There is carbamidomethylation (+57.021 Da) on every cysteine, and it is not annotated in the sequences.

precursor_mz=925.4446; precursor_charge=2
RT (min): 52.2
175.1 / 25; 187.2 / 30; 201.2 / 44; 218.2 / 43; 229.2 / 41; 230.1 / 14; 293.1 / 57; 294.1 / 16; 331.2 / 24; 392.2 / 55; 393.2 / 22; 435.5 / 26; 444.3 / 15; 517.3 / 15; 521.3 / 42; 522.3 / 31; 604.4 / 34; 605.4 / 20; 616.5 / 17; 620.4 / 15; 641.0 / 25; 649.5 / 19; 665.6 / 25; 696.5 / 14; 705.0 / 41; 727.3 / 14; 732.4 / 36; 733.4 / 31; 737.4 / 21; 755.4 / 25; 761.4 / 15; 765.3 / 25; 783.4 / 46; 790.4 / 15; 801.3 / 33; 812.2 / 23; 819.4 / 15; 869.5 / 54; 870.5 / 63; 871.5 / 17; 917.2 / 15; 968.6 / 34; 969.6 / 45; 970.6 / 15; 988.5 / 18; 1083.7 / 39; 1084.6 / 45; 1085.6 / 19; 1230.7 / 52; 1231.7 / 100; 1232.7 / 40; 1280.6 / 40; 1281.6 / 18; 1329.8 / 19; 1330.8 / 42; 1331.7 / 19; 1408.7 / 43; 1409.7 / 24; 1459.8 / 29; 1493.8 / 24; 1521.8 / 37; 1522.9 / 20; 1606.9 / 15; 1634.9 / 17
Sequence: DLYEVFDVHQSGGVER, 99%
Formula: C81H120N22O28; Intensity explained: 29%; Bonds covered: 11 of 15; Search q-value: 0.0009; Protein: EF-hand domain-containing protein (Tb03.28C22.770, Q57WB1); Location: 97-112; Protein's organism: Trypanosoma brucei; Neutral mass: 1848.875 Da
Peak labels: y1 (175.1), a2 (201.2), b2 (229.2), b3 (392.2), y8^2 (435.5), y5 (517.3), b4 (521.3), y6 (604.4), b5 (620.4), y12^2 (665.6), y7 (732.4), y8 (869.5), y9 (968.6), y10 (1083.7), y11 (1230.7), y12 (1329.8)

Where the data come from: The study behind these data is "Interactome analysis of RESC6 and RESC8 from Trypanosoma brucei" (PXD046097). This sample is of Trypanosoma brucei origin. Conditions of this sample: strain: procyclic form 29-13; material: mitochondrial extract; extract: streptavidin pulldown of biotinylated proteins; genotype: RESC8-TurboID, RESC14 RNAi. Proteins were cut into peptides with trypsin. Instrument = Orbitrap Fusion Lumos; fragmentation = HCD. MS2 resolution: low (0.5 m/z tolerance).